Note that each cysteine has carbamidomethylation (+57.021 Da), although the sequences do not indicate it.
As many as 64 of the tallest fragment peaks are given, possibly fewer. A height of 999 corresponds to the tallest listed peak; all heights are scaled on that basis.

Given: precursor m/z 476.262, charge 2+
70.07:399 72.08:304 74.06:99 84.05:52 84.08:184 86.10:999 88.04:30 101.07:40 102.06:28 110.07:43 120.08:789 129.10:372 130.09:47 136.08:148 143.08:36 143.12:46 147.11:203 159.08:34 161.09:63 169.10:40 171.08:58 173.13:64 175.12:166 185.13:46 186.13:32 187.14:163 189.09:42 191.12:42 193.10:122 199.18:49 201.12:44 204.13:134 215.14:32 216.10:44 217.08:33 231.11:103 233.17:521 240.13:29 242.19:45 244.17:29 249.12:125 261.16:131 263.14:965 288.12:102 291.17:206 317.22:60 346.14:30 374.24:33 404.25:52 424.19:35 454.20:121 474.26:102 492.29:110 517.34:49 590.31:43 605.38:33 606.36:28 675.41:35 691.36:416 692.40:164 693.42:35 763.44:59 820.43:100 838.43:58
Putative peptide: LFTDALSGK
Conf.: very strong
Formula: C43H70N10O14; Cleavages seen: 7 of 8; From protein: Small ribosomal subunit protein mS29 (BJF96_g2110, A0A2J8DYS3); Precursor neutral mass: 950.509 Da; Residues the ladder does not order: D4-A5
Peak annotations:
mz,ion
74.06,imm. T
84.08,imm. K-NH3
86.10,imm. L/I
88.04,imm. D
120.08,imm. F
129.10,y1-H2O
130.09,y1-NH3
147.11,y1
173.13,internal-LS-CO
185.13,internal-AL
186.13,y2-H2O
189.09,internal-TD-CO
201.12,internal-LS
204.13,y2
217.08,internal-TD
231.11,internal-FT-H2O
233.17,a2
249.12,internal-FT
261.16,b2
288.12,internal-TDA
291.17,y3
404.25,y4
590.31,y6
691.36,y7
820.43,y8-H2O
838.43,y8

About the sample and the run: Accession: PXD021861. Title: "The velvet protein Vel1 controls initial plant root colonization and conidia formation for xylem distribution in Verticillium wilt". Species of origin: Verticillium dahliae JR2. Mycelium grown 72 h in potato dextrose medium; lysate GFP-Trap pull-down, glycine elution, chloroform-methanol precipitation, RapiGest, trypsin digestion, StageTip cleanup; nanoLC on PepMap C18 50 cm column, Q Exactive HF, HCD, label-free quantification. Recorded for this sample: strain: JR2; material: mycelium; medium: potato dextrose medium; time: 72 h growth; extract: GFP-Trap affinity pull-down. Digested with trypsin. The mass spectrometer used for acquisition was Q Exactive HF. Fragment m/z values are singly charged equivalents where a charge could be assigned, and as recorded otherwise.